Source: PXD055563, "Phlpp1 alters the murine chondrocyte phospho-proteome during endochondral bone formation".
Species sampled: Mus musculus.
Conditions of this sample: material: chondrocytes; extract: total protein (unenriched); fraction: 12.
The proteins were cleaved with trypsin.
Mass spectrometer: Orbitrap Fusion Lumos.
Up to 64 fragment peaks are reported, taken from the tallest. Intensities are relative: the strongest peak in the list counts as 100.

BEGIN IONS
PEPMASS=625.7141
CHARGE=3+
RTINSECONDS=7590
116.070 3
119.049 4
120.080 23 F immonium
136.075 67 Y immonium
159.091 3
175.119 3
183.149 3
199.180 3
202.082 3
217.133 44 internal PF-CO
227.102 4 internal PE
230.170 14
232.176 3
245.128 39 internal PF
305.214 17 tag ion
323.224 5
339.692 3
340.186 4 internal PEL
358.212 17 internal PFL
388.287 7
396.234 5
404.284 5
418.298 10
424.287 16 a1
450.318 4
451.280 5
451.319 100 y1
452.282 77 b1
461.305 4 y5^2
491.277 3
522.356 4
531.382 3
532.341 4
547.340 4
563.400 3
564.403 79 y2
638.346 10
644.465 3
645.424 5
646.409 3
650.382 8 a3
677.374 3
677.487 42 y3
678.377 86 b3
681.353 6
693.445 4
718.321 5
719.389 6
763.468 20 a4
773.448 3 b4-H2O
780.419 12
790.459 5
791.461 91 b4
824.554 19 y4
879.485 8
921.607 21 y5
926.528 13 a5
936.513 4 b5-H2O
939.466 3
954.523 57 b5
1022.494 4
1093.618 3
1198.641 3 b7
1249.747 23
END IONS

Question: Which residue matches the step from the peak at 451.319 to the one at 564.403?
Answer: For a gap of 113.084, the match is leucine or isoleucine (L/I), with residue mass 113.084.

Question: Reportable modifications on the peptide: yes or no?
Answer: Yes. Modification list: a TMTpro tag on the N-terminus and a TMTpro tag on K10.

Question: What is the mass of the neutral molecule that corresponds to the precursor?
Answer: A neutral mass of 1874.120 Da follows from (m/z − 1.00728) × 3.

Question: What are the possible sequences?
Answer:
* (+304.21)-FPELYPFLLK(+304.21) (prob. 99%)

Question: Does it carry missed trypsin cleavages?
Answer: No site was missed.